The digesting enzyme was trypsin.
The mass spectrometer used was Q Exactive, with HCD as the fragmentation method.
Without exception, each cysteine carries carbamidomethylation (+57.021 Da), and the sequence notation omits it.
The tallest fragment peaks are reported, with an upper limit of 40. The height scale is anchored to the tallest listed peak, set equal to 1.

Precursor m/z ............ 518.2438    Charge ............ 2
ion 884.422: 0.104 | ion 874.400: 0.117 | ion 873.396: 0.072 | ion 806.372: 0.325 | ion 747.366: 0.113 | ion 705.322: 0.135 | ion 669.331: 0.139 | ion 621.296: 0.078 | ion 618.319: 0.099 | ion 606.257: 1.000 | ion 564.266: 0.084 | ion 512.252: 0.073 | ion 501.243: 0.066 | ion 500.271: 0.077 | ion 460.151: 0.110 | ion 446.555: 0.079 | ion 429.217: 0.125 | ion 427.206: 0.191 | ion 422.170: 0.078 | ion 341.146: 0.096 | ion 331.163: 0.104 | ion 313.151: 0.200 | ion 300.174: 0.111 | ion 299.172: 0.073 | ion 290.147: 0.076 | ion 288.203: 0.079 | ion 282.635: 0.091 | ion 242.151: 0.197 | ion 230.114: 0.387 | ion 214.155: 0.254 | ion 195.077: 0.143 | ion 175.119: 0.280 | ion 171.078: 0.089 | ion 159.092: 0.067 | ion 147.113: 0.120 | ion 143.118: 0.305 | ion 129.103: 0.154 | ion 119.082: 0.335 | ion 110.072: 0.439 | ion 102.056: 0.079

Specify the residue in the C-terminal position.
That is lysine (K).

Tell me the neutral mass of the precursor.
Using (m/z − 1.00728) × 2, the mass is 1034.473 Da.

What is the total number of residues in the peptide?
The peptide is 9 residues long.

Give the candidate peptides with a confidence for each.
TQTVPSCDK
Match confidence: 99%

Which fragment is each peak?
147.113	y1
422.170	y3
606.257	y5
705.322	y6
806.372	y7
230.114	b2
331.163	b3
129.103	y1-18
313.151	b3-18
460.151	internal-PSCD

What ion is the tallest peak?
m/z: 606.257 | Ion: y5 | Description: the last 5 residues (PSCDK), charge 1+